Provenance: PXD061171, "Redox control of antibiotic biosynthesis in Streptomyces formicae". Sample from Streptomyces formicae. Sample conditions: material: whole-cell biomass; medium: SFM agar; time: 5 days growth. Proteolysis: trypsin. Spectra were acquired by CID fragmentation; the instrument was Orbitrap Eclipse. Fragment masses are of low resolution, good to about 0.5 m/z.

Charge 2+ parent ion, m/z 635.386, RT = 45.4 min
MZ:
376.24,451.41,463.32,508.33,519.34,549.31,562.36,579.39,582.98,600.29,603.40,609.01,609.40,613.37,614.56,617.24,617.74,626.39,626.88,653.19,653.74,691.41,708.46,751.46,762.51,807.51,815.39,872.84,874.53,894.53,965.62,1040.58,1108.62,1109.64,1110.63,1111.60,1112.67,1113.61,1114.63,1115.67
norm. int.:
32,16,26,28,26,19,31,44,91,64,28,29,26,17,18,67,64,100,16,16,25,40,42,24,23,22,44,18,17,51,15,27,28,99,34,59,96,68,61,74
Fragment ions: 451.41 y1 +K[TMTpro], 508.33 y2 +G, 579.39 y3 +A, 708.46 y4 +E, 807.51 y5 +V, 894.53 y6 +S, 376.24 b1 +[TMTpro]-A, 463.32 b2 +S, 562.36 b3 +V, 691.41 b4 +E, 762.51 b5 +A, 626.39 precursor-H2O²⁺
Match: [TMTpro]-ASVEAGK[TMTpro]
Certainty: 99%
Modifications: a TMTpro tag on the N-terminus and a TMTpro tag on K7; Calculated monoisotopic mass: 1268.7585 Da; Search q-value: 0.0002; Residues the ladder does not order: none